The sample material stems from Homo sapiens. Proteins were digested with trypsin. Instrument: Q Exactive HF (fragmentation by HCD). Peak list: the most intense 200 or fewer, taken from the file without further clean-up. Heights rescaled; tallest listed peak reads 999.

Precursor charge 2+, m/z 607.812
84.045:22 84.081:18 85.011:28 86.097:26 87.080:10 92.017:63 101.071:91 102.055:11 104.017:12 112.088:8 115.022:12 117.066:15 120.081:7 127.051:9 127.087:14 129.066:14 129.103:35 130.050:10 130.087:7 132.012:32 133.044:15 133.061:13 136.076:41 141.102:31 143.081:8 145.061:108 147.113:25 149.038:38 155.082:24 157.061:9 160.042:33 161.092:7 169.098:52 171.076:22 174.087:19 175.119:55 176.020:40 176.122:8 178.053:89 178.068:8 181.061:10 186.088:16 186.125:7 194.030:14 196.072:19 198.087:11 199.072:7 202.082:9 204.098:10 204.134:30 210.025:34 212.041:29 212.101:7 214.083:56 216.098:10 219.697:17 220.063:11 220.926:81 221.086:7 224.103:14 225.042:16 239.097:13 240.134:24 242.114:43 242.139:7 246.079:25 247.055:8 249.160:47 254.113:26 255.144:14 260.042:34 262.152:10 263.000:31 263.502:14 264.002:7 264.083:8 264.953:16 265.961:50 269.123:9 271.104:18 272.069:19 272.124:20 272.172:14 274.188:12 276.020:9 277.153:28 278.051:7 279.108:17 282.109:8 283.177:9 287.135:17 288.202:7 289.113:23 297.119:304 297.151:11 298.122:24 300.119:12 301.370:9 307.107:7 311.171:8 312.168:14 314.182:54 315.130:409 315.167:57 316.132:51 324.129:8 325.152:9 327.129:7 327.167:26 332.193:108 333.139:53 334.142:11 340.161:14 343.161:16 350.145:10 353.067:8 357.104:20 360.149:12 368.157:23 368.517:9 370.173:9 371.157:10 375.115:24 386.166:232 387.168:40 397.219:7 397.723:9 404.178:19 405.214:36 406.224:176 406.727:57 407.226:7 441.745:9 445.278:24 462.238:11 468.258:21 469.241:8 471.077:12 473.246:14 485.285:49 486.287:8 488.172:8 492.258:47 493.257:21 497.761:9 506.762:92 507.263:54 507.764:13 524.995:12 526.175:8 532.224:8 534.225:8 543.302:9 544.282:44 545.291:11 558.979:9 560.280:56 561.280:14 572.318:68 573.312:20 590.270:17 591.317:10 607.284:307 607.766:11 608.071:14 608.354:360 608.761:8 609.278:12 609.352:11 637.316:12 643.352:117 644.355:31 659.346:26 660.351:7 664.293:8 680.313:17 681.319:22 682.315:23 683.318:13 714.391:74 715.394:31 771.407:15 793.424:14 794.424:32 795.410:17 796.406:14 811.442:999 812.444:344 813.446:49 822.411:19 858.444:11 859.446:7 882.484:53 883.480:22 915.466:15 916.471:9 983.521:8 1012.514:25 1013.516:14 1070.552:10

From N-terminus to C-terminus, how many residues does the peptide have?
12 residues in total.

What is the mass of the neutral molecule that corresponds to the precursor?
Mass (neutral) 1213.609 Da, computed as (m/z − 1.00728) × 2.

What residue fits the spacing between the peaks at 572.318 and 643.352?
The gap amounts to 71.034; the matching residue is alanine (A) at residue mass 71.037.

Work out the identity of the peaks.
175.119 y1
274.188 y2
485.285 y4
572.318 y5
643.352 y6
714.391 y7
811.442 y8
406.224 y8++
882.484 y9
441.745 y9++
983.521 y10
1070.552 y11
145.061 b1
333.139 b3
404.178 b4
468.258 y4-NH3
793.424 y8-H2O
794.424 y8-NH3
397.219 y8-H2O++
214.083 b2-H2O
315.130 b3-H2O
386.166 b4-H2O
117.066 a1
204.098 a2
141.102 int(AP-CO)
143.081 int(AA)
169.098 int(AP)
212.101 int(PN)
240.134 int(APA)
311.171 int(PNV)
327.167 int(PAAS)
370.173 int(ASPN)
112.088 immonium R-NH3
176.122 y1 M+1
316.132 b3-H2O M+1
334.142 b3 M+1
387.168 b4-H2O M+1
406.727 y8++ M+1
407.226 y8++ M+2
486.287 y4 M+1
644.355 y6 M+1
715.394 y7 M+1
812.444 y8 M+1
813.446 y8 M+2
883.480 y9 M+1

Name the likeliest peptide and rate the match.
[Carbamyl]-TSTAPAASPNVR
Certainty: 0.90

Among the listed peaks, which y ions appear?
y1, y2, y4, y5, y6, y7, y8, y9, y10 and y11.

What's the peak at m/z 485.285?
m/z 485.285 is due to y4, that is, the last 4 residues (PNVR), charge 1+.

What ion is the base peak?
m/z 811.442 represents y8, namely the last 8 residues (PAASPNVR), charge 1+.

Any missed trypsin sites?
Zero.